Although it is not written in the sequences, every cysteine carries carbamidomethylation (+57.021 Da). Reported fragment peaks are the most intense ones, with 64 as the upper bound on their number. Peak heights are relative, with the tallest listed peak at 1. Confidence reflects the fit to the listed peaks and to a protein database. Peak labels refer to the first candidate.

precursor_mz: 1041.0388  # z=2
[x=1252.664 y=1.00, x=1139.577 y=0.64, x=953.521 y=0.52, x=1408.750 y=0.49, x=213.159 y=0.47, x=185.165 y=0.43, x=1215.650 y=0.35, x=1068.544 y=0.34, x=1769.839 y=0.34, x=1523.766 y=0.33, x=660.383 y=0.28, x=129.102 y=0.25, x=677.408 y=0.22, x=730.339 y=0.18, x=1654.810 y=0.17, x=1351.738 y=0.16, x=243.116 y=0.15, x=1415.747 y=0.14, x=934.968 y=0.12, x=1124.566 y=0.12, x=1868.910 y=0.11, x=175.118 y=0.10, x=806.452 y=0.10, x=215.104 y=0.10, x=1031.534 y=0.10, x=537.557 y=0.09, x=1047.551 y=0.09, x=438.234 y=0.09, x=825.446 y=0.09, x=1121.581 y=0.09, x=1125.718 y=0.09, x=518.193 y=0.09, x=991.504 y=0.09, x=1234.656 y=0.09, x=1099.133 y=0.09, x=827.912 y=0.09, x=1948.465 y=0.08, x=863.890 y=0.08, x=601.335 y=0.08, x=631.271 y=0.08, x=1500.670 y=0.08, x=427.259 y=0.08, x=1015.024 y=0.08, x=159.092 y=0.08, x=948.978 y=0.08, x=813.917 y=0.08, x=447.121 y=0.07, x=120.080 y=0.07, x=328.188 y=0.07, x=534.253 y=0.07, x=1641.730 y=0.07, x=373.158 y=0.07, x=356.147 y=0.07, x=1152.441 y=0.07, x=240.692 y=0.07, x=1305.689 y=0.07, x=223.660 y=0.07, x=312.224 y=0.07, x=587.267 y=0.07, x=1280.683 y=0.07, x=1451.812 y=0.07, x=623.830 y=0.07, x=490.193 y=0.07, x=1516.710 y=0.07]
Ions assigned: 677.41 y6 | 806.45 y7 | 953.52 y8 | 1068.54 y9 | 1139.58 y10 | 1252.66 y11 | 1351.74 y12 | 1408.75 y13 | 1523.77 y14 | 1654.81 y15 | 827.91 y15++ | 1769.84 y16 | 1868.91 y17 | 934.97 y17++ | 991.50 y18++ | 213.16 b2 | 312.22 b3 | 427.26 b4 | 730.34 b7 | 129.10 y1-H2O | 660.38 y6-NH3 | 1121.58 y10-H2O | 1234.66 y11-H2O | 185.17 a2 | 215.10 internal-VD | 328.19 internal-LVD | 120.08 imm(F)
Candidates:
1) VLVDMDGVLADFEGGFLRK [confident, 99%]
Formula: C94H149N23O28S | Cleavages seen: 13 of 18 | Precursor neutral mass: 2080.063 Da | Stretches of unproven order: G14-K19

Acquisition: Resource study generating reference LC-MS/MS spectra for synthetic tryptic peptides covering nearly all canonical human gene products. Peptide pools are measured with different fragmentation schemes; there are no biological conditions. Sample conditions: run type: standard. Precursor fragmentation: HCD. The peptides are synthetic standards.